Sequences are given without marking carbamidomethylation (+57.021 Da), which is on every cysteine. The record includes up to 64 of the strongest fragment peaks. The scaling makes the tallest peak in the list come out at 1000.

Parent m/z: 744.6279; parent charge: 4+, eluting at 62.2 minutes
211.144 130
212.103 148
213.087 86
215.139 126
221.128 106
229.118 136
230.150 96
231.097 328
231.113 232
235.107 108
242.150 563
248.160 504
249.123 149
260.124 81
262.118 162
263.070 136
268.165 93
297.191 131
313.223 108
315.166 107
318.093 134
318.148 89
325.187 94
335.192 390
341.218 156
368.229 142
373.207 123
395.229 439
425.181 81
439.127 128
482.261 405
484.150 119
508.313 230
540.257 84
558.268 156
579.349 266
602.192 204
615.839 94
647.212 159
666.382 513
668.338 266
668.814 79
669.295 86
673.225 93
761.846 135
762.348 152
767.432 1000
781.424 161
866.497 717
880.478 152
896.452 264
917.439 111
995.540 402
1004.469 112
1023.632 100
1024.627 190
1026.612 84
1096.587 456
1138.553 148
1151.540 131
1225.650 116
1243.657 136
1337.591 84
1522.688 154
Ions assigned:
248.160 → y2 +TK
395.229 → y3 +F
508.313 → y4 +L
579.349 → y5 +A
666.382 → y6 +S
767.432 → y7 +T
866.497 → y8 +V
995.540 → y9 +E
1096.587 → y10 +T
1243.657 → y11 +F
242.150 → b3 +AVA
341.218 → b4 +V
917.439 → b9
1004.469 → b10 +S
1151.540 → b11 +F
1522.688 → b16
761.846 → b16²⁺
230.150 → y2-H2O
1225.650 → y11-H2O
313.223 → a4
211.144 → PL internal
212.103 → GGP internal
213.087 → TE-H2O internal
221.128 → FT-CO internal
229.118 → EV internal
231.097 → TE internal
231.113 → FT-H2O internal
235.107 → SF internal
249.123 → FT internal
260.124 → TSA internal
263.070 → M[Oxidation]D internal
268.165 → GPL internal
315.166 → DKA internal
318.148 → AVM[Oxidation] internal
325.187 → GGPL internal
373.207 → TSAL internal
762.348 → b16²⁺ M+1
Candidate: AVAVM[Oxidation]DKADSFN[Deamidated]AAGGPLFTEVTSALFTK (80%); else AVAVM[Oxidation]DKADSFNAAGGPLFTEVTSALFTK as its M+1 isotope (10%)
Observed mass: 2974.482 Da

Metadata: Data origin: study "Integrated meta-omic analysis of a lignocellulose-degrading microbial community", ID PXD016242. Sample details: organism: SEM1b microbial consortium (Ruminiclostridium thermocellum, Coprothermobacter proteolyticus, Methanothermobacter thermautotrophicus and others); material: cells from culture; medium: spruce cellulose medium; time: 23 h. The digestion used trypsin. How were the spectra acquired? On Q Exactive, using HCD.